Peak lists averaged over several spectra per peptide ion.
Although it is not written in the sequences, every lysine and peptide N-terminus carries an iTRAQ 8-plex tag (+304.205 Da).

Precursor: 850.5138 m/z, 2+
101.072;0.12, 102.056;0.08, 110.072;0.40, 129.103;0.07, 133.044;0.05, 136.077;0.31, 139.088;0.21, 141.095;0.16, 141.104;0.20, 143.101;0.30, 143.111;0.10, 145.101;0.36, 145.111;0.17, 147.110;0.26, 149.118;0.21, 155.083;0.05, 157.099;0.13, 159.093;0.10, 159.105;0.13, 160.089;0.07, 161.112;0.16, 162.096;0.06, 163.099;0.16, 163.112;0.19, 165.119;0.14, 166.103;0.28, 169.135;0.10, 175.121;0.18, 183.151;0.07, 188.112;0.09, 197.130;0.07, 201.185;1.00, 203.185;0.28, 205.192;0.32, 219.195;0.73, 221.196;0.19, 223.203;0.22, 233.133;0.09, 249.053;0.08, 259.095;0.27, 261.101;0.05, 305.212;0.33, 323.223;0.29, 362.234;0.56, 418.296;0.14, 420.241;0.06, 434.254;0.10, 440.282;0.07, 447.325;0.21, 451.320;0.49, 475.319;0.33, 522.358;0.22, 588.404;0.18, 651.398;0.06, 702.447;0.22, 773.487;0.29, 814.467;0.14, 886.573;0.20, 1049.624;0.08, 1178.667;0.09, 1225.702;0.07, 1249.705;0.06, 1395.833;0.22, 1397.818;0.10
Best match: GILNALYEAK
Confidence: confident, 99%
PTMs: only the fixed ones
Molecular formula: C64[13C]14H130N18[15N]2O21
Calculated monoisotopic mass: 1699.0130 Da
Cleavages seen: 9 of 9
Residues the ladder does not order: none
Fragment assignments:
m/z 102.06: immonium E
m/z 136.08: immonium Y
m/z 305.21: tag ion
m/z 362.23: b1
m/z 447.33: a2
m/z 451.32: y1
m/z 475.32: b2
m/z 522.36: y2
m/z 588.40: b3
m/z 651.40: y3
m/z 702.45: b4
m/z 773.49: b5
m/z 814.47: y4
m/z 886.57: b6
m/z 1049.62: b7
m/z 1178.67: b8
m/z 1225.70: y8
m/z 1249.71: b9

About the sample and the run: The sample is from Escherichia coli. Fragmentation by HCD.